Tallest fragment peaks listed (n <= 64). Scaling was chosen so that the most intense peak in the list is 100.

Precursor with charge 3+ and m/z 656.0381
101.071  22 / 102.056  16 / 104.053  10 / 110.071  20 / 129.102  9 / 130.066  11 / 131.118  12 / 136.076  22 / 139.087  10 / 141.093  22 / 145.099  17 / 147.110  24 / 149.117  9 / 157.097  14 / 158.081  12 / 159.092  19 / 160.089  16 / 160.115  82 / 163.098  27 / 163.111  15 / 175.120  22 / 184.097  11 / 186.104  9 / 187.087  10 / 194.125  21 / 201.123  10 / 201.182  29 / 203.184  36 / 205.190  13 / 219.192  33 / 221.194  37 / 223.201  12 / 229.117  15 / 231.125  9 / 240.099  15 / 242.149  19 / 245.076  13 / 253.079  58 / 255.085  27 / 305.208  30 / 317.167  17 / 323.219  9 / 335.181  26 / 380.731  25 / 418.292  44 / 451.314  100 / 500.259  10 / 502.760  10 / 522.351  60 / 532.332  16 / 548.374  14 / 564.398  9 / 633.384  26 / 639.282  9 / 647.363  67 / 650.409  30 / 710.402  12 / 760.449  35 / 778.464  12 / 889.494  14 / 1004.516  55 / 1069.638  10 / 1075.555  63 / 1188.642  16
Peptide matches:
#1 [+304.2054]-LNDLEDALQQAK[+304.2054] (confidence 99%)
Formula: C71[13C]14H144N22[15N]2O28; Monoisotopic mass: 1965.0992 Da; Explained intensity: 38%; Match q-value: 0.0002; Source protein: Keratin, type II cytoskeletal 1 (KRT1, P04264); Taxon: Homo sapiens; Order taken from the database: none
Fragment assignments: [(101.071, "imm(Q)"), (102.056, "imm(E)"), (418.292, "b1"), (451.314, "y1"), (522.351, "y2"), (532.332, "b2"), (633.384, "y3-17"), (647.363, "b3"), (650.409, "y3"), (760.449, "b4"), (778.464, "y4"), (889.494, "b5"), (1004.516, "b6"), (1075.555, "b7"), (1188.642, "b8")]

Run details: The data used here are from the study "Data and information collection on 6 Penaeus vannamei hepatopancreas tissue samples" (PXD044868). The sample analysed here came from Penaeus vannamei. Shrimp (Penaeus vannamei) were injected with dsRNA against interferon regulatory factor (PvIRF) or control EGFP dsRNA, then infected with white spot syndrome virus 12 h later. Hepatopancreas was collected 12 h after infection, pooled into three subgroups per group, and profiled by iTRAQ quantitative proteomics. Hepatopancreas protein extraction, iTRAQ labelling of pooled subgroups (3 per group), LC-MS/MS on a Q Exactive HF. The sample: material: hepatopancreas; treatment: white spot syndrome virus infection; time: 12 h post infection. The digesting enzyme was trypsin. Tandem mass spectra were obtained on Q Exactive HF.